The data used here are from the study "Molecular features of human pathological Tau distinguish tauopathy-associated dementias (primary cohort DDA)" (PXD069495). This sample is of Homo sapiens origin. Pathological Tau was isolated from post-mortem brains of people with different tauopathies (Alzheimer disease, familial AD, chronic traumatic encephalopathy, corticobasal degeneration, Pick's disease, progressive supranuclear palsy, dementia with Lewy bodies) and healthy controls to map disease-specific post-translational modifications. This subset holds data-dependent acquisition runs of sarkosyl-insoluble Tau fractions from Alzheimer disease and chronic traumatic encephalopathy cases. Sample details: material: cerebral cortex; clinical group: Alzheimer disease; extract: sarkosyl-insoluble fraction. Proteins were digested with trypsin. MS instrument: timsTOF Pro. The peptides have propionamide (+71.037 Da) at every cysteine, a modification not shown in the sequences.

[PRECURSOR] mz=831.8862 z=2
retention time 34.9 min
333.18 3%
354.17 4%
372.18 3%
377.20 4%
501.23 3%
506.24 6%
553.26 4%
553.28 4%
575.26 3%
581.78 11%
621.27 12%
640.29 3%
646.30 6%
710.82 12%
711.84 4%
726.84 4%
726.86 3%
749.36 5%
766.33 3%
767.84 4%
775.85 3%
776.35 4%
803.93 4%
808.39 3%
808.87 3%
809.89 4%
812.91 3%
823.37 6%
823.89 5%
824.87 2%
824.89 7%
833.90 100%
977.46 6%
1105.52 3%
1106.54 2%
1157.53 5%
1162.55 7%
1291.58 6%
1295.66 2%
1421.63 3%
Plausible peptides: {"LEEEGQS(fo)LKDEMAR": "90%"}
Mods: formylation on S7; Calculated mass: 1661.7567 Da; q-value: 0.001; Protein: Glial fibrillary acidic protein (GFAP, P14136); Location: 331-344; Species: Homo sapiens; Neutral mass: 1661.758 Da; Stretches of unproven order: L1-E2, S7-L8, M12-R14
Annotation:
y(3) +MAR: 377.20
y(4) +E: 506.24
y(5) +D: 621.27
y(6) +K: 749.36
y(8) +S(fo)L: 977.46
y(9) +Q: 1105.52
y(9)++: 553.26
y(10) +G: 1162.55
y(10)++: 581.78
y(11) +E: 1291.58
y(11)++: 646.30
y(12)++ +E: 710.82
b(3) +LEE: 372.18
b(4) +E: 501.23
b(10): 1157.53
y(13)-H2O++: 766.33
parent-NH3++: 823.37